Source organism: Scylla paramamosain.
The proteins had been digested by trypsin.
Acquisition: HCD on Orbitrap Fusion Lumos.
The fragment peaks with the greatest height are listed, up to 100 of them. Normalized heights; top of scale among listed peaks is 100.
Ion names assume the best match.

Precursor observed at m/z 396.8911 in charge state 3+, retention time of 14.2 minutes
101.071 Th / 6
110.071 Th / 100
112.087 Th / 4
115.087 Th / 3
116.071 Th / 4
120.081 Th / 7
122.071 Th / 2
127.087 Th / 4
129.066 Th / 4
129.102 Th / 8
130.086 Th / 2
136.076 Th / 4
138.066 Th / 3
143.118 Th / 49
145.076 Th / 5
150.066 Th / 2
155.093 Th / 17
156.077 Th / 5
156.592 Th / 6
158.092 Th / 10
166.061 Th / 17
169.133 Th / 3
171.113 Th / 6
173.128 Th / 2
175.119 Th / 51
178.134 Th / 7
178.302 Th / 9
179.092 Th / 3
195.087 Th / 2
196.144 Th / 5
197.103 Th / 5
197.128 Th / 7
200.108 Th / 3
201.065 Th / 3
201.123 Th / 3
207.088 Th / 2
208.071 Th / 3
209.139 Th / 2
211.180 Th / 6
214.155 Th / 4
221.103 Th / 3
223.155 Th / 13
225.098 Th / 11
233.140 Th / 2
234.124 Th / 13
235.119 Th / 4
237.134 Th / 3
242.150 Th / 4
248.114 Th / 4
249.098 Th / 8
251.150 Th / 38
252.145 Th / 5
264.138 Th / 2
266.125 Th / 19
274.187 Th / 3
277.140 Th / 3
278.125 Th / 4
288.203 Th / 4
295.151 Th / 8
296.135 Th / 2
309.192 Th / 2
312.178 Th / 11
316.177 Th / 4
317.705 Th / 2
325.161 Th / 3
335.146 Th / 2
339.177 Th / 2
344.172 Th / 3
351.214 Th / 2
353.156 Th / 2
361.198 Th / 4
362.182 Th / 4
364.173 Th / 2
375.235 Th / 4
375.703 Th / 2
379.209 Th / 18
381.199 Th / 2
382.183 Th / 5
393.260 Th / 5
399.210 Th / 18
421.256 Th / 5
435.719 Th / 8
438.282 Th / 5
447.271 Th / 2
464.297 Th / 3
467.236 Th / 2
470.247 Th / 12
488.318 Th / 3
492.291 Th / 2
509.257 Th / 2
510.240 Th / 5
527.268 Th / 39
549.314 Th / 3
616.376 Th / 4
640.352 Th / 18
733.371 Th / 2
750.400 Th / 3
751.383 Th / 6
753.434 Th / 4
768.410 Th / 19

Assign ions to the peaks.
175.119: y1, 312.178: y2, 156.592: y2 2+, 399.210: y3, 200.108: y3 2+, 470.247: y4, 527.268: y5, 264.138: y5 2+, 640.352: y6, 768.410: y7, 171.113: b2, 421.256: b4, 549.314: b5, 158.092: y1-NH3, 295.151: y2-NH3, 381.199: y3-H2O, 382.183: y3-NH3, 509.257: y5-H2O, 510.240: y5-NH3, 750.400: y7-H2O, 751.383: y7-NH3, 375.703: y7-H2O 2+, 143.118: a2, 393.260: a4, 129.066: internal GA, 197.103: internal SH-CO, 207.088: internal SH-H2O, 214.155: internal QI-CO, 223.155: internal LH-CO, 225.098: internal SH, 242.150: internal QI, 251.150: internal LH, 266.125: internal HQ, 278.125: internal ASH-H2O, 296.135: internal ASH, 353.156: internal GASH, 379.209: internal LHQ, 492.291: internal LLHQ, 101.071: immonium Q, 110.071: immonium H, 112.087: immonium R-NH3

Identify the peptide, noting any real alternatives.
GLLHQIGASHR
Confidence in the match: 0.99

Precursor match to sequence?
Compared with the calculated m/z (396.8914), the error amounts to -0.7 ppm.

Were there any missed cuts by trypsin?
Missed cleavages: none.